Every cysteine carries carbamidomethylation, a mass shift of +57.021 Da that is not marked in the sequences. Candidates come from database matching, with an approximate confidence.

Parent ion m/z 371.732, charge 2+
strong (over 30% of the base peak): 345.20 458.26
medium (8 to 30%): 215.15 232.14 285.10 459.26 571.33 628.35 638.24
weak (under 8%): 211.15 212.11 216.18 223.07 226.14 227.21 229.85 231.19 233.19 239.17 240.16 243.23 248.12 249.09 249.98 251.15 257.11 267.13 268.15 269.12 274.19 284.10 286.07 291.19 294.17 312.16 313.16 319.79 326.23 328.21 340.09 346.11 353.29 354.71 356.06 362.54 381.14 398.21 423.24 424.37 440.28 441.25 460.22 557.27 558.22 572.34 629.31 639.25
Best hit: NGLLIGR
Confidence: very strong, 99%
Lower-ranked matches: none close
Mods: none | Calculated monoisotopic mass: 741.4497 Da | Cleavages seen: 5 of 6 | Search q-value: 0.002 | From protein: N-formyl-4-amino-5-aminomethyl-2-methylpyrimidine deformylase (ylmB, O31724) | Taxon: Bacillus subtilis | Measured neutral mass: 741.449 Da | Residues the ladder does not order: G6-R7
Ions assigned: y2 (232.14), y3 (345.20), y4 (458.26), y5 (571.33), y6 (628.35), b3 (285.10), y2-NH3 (215.15), y3-NH3 (328.21), y4-NH3 (441.25), b3-H2O (267.13), b3-NH3 (268.15), a3 (257.11), y4 isotope (459.26), y5 isotope (572.34), y6 isotope (629.31)

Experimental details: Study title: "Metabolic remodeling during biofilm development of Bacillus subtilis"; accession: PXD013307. The material is from Bacillus subtilis subsp. subtilis NCIB 3610 = ATCC 6051 = DSM 10. Recorded for this sample: strain: NCIB 3610; material: pellicle biofilm cells; time: 32 h. For digestion, trypsin was used. Fragmentation was carried out by HCD. Fragment masses are of low resolution, good to about 0.5 m/z.